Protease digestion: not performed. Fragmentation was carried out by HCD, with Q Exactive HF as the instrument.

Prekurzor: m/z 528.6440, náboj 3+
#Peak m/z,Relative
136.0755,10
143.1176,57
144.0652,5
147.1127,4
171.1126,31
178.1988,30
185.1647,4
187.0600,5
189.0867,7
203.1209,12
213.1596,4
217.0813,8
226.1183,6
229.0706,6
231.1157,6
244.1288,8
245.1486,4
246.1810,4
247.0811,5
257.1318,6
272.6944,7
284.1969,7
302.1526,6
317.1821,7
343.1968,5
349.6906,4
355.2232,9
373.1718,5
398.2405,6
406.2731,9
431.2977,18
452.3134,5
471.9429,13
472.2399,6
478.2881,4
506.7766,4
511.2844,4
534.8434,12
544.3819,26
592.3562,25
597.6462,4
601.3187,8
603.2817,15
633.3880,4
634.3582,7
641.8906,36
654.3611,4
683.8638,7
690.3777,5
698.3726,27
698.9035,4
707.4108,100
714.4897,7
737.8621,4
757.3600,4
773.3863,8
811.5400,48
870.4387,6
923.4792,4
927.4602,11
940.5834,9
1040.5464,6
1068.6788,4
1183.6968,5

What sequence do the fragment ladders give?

At charge 3+, a precursor m/z of 528.6440 gives a neutral mass of 1582.910 Da.

y ions, from the C-terminus, starting at water plus a proton (19.018):
y1 147.1127: +128.0949 = K
y2 246.1810: +99.0683 = V
y4 431.2977: +185.1167 = perhaps G + K (order unknown)
y5 544.3819: +113.0842 = L/I
y7 714.4897: +170.1078 = perhaps A + V, or G + L/I (order unknown)
y8 811.5400: +97.0503 = P
y9 940.5834: +129.0434 = E
y10 1068.6788: +128.0954 = K
y11 1183.6968: +115.0180 = D
Difference between MH+ and the last y ion: 400.22 = residues not identified by this step

From the N-terminus, the b series, with one proton (1.007) as its origin:
b2 171.1126: +170.1053 = perhaps A + V, or G + L/I (order unknown)
b3 302.1526: +131.0400 = M
b 773.3863: +471.2337 = residues not identified by this step
b 870.4387: +97.0524 = P
b 927.4602: +57.0215 = G
b 1040.5464: +113.0862 = L/I

Across the two ladders, b 302.1526 to the complement of y 1183.6968: 99.08 = V

Combined: (170.1053 Da)MVDKEPGLL(185.1167 Da)VK. These steps give only the mass of each gap. Read L as L or I.

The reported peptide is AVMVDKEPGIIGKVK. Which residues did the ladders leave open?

AV weighs 170.106, for the gap of 170.1053.
GK weighs 185.116, for the gap of 185.1167.
Calculated mass 1582.912 Da; observed 1582.910 Da.

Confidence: confident, 99%
Fragment assignments: {"707.4108": "y13++", "143.1176": "a2", "811.5400": "y8", "641.8906": "y12++", "171.1126": "b2", "544.3819": "y5", "592.3562": "y11++", "431.2977": "y4", "471.9429": "y13+++", "203.1209": "internal VM-CO", "534.8434": "y10++", "927.4602": "b9", "940.5834": "y9", "406.2731": "y8++", "773.3863": "b7", "244.1288": "internal DK", "272.6944": "y5++", "714.4897": "y7", "284.1969": "internal GII", "870.4387": "b8", "231.1157": "internal VM", "302.1526": "b3", "1040.5464": "b10", "472.2399": "internal VDKE", "373.1718": "internal DKE", "343.1968": "internal VDK", "1183.6968": "y11", "698.9035": "y13-NH3++", "1068.6788": "y10", "147.1127": "y1", "246.1810": "y2"}